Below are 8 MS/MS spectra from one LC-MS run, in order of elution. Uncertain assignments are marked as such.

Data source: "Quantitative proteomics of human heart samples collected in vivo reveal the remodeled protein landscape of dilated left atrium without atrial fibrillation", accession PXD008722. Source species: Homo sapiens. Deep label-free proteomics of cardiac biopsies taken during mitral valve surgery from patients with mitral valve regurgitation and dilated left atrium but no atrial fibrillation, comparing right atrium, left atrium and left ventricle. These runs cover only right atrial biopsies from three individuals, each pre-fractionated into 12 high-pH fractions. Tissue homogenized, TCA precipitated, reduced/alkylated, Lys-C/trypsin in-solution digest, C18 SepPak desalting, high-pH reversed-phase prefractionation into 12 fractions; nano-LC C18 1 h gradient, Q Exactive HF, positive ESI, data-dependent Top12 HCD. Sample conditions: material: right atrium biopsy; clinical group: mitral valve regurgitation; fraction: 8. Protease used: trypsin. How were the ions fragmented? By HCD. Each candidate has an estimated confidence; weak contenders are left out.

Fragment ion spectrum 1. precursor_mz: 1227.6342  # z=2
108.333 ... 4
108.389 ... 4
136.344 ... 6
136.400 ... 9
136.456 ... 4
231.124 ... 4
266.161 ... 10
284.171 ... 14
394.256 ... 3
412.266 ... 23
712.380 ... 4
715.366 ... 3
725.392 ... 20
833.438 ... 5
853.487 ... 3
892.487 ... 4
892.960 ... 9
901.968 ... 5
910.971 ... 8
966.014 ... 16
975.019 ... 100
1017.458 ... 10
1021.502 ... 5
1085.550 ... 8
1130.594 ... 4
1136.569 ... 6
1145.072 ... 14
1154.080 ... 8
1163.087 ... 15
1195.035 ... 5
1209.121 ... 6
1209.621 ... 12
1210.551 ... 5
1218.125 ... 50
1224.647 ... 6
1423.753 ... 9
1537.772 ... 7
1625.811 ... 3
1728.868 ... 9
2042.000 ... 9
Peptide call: ELFDPIISDRHGGYKPTDKHK as its M+1 isotope (0.99)
PTMs: none | Explained intensity: 70% | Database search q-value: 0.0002 | Source protein: Creatine kinase M-type (CKM, P06732) | Protein's organism: Homo sapiens
Fragment matches: 975.02 = y17++ | 1218.13 = precursor-H2O++ | 412.27 = y3 | 725.39 = y6 | 966.01 = y17-H2O++ | 284.17 = y2 | 1145.07 = b20-H2O++ | 266.16 = y2-H2O | 1423.75 = y12 | 2042.00 = b18 | 1728.87 = b15 | 1154.08 = b20++ | 1085.55 = b19++ | 1021.50 = b18++ | 712.38 = y12++ | 1130.59 = y10 | 394.26 = y3-H2O | 853.49 = y7 | 1625.81 = y14 | 715.37 = b6

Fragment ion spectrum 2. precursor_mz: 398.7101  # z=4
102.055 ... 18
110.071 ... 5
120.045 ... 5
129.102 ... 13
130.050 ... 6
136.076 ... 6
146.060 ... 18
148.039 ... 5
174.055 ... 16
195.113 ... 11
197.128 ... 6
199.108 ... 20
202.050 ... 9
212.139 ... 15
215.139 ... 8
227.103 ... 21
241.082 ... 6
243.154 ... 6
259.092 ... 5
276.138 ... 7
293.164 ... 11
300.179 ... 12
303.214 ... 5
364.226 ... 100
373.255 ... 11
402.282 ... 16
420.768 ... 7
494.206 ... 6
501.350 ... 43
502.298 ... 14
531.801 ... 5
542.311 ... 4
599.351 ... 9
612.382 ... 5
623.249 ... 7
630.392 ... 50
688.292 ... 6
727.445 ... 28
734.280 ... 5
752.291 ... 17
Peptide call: KM(ox)W(diox)EELPEVVRK (0.90)
PTMs: oxidation on M2 and dioxidation on W3 | Explained intensity: 71% | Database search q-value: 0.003 | Source protein: D-beta-hydroxybutyrate dehydrogenase, mitochondrial (BDH1, Q02338) | Protein's organism: Homo sapiens
Fragment matches: 364.23 = y6++ | 630.39 = y5 | 501.35 = y4 | 727.45 = y6 | 227.10 = internal PE | 199.11 = internal PE-CO | 102.06 = immonium E | 752.29 = b5 | 402.28 = y3 | 212.14 = b2-CH4SO | 129.10 = y1-H2O | 623.25 = b4 | 420.77 = y7++ | 276.14 = b2 | 494.21 = b3 | 241.08 = internal EE-H2O | 243.15 = y6+++ | 688.29 = b5-CH4SO | 734.28 = b5-H2O | 612.38 = y5-H2O | 303.21 = y2 | 259.09 = internal EE

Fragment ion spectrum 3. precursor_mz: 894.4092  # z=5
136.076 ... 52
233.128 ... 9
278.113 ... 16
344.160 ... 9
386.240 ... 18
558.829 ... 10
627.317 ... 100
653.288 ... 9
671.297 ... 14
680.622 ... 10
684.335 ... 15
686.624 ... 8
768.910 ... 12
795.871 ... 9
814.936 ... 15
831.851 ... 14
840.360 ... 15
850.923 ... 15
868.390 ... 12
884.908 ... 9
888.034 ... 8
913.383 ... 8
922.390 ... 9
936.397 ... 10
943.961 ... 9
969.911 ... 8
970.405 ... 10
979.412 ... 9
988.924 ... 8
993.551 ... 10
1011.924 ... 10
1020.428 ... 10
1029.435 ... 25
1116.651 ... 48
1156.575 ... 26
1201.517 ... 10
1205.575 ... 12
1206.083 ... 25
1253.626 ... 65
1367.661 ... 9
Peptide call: QIHM(ox)VHKPDDDTDMYNTPYTYNAGLYNPPYSAQSHPAAK as its M+1 isotope (0.35) / QIHMVHKPDDDTDM(ox)YNTPYTYNAGLYNPPYSAQSHPAAK as its M+1 isotope (0.20) / something else (0.45)
The doubt is over which residue is modified.
Fragment matches under the best match: 627.32 = y12++ | 1253.63 = y12 | 136.08 = immonium Y | 1156.58 = y11 | 1029.44 = b17++ | 1206.08 = y22++ M+1 | 386.24 = y4 | 278.11 = internal YN | 684.34 = y13++ | 850.92 = y16++ | 840.36 = b14++ | 831.85 = b14-NH3++ | 1205.58 = y22++ | 1020.43 = b17-H2O++ | 970.41 = b16-NH3++ | 1367.66 = y13 | 686.62 = b17+++ | 969.91 = b16-H2O++ | 913.38 = b15-NH3++

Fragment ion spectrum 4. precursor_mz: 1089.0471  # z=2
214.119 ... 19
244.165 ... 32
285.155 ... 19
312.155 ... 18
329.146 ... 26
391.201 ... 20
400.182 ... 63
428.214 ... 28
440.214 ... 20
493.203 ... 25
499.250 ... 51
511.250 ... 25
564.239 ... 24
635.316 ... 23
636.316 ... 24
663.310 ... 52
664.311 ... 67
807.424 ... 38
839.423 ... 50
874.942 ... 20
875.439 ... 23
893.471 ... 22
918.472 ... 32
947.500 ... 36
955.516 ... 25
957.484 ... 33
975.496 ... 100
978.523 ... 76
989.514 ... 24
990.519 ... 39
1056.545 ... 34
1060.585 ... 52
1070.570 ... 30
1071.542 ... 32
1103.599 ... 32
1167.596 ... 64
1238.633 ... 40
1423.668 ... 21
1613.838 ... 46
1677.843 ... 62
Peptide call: VDVNAPDVQAPDWHLKM(ox)PK as its M+1 isotope (0.90)
PTMs: oxidation on M17 | Explained intensity: 50% | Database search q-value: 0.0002 | Source protein: Neuroblast differentiation-associated protein AHNAK (AHNAK, Q09666) | Protein's organism: Homo sapiens
Fragment matches: 1167.60 = y9 | 400.18 = internal DVNA | 1677.84 = y14 | 499.25 = b5 | 839.42 = y14++ | 1613.84 = y14-CH4SO | 1238.63 = y10 | 807.42 = y14-CH4SO++ | 1056.55 = precursor-CH4SO++ | 244.17 = y2 | 1103.60 = y9-CH4SO | 428.21 = b4 | 329.15 = internal DVN | 955.52 = y7 | 511.25 = internal PDVQA | 875.44 = y15++ M+1 | 391.20 = y3 | 440.21 = internal PDVQ | 874.94 = y15++ | 285.16 = internal VNA | 312.16 = internal PDV

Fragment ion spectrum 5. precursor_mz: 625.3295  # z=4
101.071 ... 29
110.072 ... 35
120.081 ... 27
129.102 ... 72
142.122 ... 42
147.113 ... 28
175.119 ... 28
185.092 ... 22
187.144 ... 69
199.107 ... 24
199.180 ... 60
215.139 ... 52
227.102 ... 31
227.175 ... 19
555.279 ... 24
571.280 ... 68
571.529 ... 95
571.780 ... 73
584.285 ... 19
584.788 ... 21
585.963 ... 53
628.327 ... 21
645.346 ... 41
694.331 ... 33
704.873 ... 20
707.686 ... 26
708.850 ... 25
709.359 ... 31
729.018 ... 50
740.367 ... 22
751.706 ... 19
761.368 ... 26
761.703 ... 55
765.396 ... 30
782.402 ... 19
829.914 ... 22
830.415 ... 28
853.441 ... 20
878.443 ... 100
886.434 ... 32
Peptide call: LIQGSELPELTDSVKGKDEYFK as its M+2 isotope (0.90)
PTMs: none | Explained intensity: 36% | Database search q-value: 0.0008 | Source protein: Dystonin (DST, Q03001) | Protein's organism: Homo sapiens
Fragment matches: 878.44 = y15++ | 129.10 = y1-H2O | 199.18 = a2 | 585.96 = y15+++ | 886.43 = y7 | 765.40 = y13++ | 101.07 = immonium Q | 147.11 = y1 | 830.42 = y14++ M+1 | 120.08 = immonium F | 708.85 = y12++ | 829.91 = y14++ | 628.33 = b6 | 227.18 = b2

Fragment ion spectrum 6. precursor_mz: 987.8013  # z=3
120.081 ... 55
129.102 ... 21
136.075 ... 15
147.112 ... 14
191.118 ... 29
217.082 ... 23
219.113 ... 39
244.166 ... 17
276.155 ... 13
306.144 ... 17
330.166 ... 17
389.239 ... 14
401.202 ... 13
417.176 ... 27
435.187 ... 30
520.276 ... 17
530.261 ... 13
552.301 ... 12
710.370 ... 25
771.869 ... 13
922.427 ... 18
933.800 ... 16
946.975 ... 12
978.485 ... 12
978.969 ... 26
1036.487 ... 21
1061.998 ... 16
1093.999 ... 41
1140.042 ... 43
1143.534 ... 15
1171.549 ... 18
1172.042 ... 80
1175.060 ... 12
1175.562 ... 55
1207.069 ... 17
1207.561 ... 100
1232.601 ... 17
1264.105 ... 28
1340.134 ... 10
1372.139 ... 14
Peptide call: FASEIAGVDDLGTTGRGN(deam)DM(ox)QVGTYIEK (0.60) / FASEIAGVDDLGTTGRGNDM(ox)Q(deam)VGTYIEK (0.35)
The doubt is over which residue is modified.
Source protein: NADH-ubiquinone oxidoreductase 75 kDa subunit, mitochondrial (NDUFS1, P28331) | Protein's organism: Homo sapiens
Fragment matches under the best match: 1207.56 = y23++ | 1172.04 = y22++ | 120.08 = immonium F | 1175.56 = b12 | 1140.04 = y22-CH4SO++ | 1094.00 = y20++ | 219.11 = b2 | 435.19 = b4 | 191.12 = a2 | 1264.11 = y24++ | 417.18 = b4-H2O | 978.97 = y18++ | 710.37 = y6 | 217.08 = internal SE | 129.10 = y1-H2O | 1036.49 = y19++ | 922.43 = y17++ | 306.14 = b3 | 330.17 = internal SEI | 1062.00 = y20-CH4SO++ | 1143.53 = y21++ | 136.08 = immonium Y | 147.11 = y1 | 1372.14 = y26++ | 389.24 = y3 | 401.20 = internal ASEI | 276.16 = y2 | 530.26 = b5-H2O | 552.30 = y4 | 946.98 = y18-CH4SO++ | 1340.13 = y26-CH4SO++

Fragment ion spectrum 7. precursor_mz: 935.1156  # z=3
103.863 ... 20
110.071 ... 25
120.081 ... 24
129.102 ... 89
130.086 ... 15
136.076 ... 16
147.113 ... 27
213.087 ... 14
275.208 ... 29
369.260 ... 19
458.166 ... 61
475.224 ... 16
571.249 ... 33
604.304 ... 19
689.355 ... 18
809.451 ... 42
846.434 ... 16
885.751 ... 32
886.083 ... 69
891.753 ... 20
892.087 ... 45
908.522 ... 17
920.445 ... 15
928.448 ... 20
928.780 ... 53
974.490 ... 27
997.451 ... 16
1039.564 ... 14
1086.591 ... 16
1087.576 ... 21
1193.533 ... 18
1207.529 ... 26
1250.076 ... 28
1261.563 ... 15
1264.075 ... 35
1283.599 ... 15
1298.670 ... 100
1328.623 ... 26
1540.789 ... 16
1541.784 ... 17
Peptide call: LLC(cam)DKYYM(ox)ASPDLEIQEINAANSK as its M+1 isotope (0.90)
PTMs: carbamidomethylation on C3 and oxidation on M8 | Explained intensity: 30% | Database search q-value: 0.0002 | Source protein: [Pyruvate dehydrogenase (acetyl-transferring)] kinase isozyme 2, mitochondrial (PDK2, Q15119) | Protein's organism: Homo sapiens
Fragment matches: 129.10 = y1-H2O | 928.78 = precursor-H2O+++ | 974.49 = y9 | 147.11 = y1 | 1328.62 = b23++ | 1087.58 = y10 | 604.30 = y6 | 1541.78 = y14 | 136.08 = immonium Y | 846.43 = y8 | 130.09 = y1-NH3 | 1261.56 = b10

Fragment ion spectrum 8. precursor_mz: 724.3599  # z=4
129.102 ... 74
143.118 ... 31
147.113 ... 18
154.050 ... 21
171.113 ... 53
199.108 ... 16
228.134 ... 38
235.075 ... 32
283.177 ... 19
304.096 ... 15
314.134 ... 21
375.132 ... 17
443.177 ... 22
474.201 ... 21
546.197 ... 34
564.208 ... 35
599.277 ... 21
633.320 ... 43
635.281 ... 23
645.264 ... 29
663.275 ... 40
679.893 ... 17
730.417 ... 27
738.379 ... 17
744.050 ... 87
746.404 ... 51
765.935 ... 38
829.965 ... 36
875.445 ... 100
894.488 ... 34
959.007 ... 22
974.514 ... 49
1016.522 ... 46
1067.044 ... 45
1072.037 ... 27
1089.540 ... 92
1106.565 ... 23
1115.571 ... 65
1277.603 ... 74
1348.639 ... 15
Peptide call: SM(ox)ASGGGVPTDEEQATGLEREIMLAAKK as its M+2 isotope (0.90)
PTMs: oxidation on M2 | Explained intensity: 61% | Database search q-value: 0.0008 | Source protein: Cytochrome c oxidase subunit 5B, mitochondrial (COX5B, P10606) | Protein's organism: Homo sapiens
Fragment matches: 744.05 = y20+++ | 129.10 = y1-H2O | 1115.57 = y20++ | 171.11 = internal GL | 1016.52 = y18++ | 1067.04 = y19++ | 663.28 = b8 | 765.94 = y14++ | 829.97 = y15++ | 564.21 = b7 | 894.49 = y16++ | 546.20 = b7-H2O | 235.08 = b2 | 143.12 = internal GL-CO | 645.26 = b8-H2O | 730.42 = y13++ | 635.28 = a8 | 1106.57 = y20-H2O++ | 443.18 = internal PTDE | 959.01 = y17++ | 314.13 = internal PTD | 599.28 = b8-CH4SO | 147.11 = y1 | 679.89 = y12++ | 375.13 = b4-H2O | 199.11 = internal PT